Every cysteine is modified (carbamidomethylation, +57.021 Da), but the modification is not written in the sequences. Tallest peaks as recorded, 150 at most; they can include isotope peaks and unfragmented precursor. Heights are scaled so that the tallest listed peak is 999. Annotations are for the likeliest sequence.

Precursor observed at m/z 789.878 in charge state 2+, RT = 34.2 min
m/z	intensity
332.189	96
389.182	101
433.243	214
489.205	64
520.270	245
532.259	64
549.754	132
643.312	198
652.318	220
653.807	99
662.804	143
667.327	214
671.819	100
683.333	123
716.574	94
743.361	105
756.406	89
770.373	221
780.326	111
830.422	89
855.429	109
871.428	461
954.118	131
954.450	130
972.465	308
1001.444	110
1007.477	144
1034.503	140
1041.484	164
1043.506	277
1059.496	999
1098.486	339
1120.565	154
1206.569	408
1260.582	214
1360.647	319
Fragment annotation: -
Matches: no reliable match
Measured neutral mass: 1577.741 Da

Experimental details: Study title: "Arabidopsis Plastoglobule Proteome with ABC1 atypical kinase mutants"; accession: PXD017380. Derived from Arabidopsis thaliana. The sample: strain: Col-0; time: 2.5 weeks growth; medium: soil, 16 hour photoperiod. The protease used was trypsin. Recorded on Q Exactive.